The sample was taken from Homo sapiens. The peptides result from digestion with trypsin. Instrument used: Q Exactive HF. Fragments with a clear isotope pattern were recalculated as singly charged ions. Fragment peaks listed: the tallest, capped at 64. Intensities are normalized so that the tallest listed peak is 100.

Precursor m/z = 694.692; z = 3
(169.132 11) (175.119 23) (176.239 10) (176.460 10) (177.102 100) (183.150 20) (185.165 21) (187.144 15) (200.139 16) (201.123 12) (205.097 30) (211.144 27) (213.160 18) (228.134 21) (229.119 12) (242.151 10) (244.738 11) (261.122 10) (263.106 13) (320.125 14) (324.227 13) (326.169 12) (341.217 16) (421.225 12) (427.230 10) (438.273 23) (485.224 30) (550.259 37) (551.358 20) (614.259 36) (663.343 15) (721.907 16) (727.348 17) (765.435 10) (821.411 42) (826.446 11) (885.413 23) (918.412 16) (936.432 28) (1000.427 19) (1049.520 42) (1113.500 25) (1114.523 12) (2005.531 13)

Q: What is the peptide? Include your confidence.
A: GFDPLLNLVLDGTIEYM(+15.99)R
Confidence in the match: 0.99

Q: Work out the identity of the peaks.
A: 177.102 is a2, 1049.520 is y9-64, 821.411 is y7-64, 550.259 is y4-64, 614.259 is y4, 205.097 is b2, 485.224 is y3, 885.413 is y7, 175.119 is y1, 438.273 is internal-PLLN, 551.358 is internal-PLLNL, 727.348 is y5, 341.217 is internal-LLN, 663.343 is y11^2, 320.125 is b3, 324.227 is internal-PLL, 326.169 is internal-DPL

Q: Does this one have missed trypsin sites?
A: No missed cleavages.

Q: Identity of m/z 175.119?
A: That's y1 at m/z 175.119, in other words the last residue (R), charge 1+.